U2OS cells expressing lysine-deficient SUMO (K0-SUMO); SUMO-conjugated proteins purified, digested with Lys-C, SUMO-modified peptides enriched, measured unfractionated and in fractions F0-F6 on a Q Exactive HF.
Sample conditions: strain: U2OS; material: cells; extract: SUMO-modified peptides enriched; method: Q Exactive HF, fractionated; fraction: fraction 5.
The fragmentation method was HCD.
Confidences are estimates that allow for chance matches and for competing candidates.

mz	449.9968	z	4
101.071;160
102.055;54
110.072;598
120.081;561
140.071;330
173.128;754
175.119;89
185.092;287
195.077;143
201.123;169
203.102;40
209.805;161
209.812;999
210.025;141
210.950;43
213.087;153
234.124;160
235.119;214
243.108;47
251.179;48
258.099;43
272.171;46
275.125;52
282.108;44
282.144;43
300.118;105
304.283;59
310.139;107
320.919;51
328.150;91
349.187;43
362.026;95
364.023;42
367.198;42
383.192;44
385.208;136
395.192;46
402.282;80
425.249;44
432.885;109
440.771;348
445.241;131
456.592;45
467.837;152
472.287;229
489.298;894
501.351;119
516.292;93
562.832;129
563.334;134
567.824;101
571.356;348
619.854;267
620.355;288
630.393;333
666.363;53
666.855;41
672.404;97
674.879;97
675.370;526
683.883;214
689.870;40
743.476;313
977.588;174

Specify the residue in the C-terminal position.
Lysine, K.

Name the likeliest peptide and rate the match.
ETSLQNFPHIEVVRK (high)

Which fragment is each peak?
- 489.298: y_8²⁺
- 173.128: int(SL-CO)
- 110.072: H immonium
- 120.081: F immonium
- 675.370: y_11-NH3²⁺
- 440.771: y_7²⁺
- 630.393: y_5
- 743.476: y_6
- 620.355: y_10²⁺ 13C
- 619.854: y_10²⁺
- 683.883: y_11²⁺
- 235.119: int(PH)
- 977.588: y_8
- 201.123: int(SL)
- 101.071: Q immonium
- 213.087: b_2-H2O
- 563.334: y_9²⁺ 13C
- 562.832: y_9²⁺
- 501.351: y_4
- 300.118: b_3-H2O
- 674.879: y_11-H2O²⁺
- 402.282: y_3
- 102.055: a_1
- 251.179: y_4²⁺
- 243.108: int(QN)
- 203.102: a_2

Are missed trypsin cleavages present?
The missed-cleavage count is 1, with no cut after R14.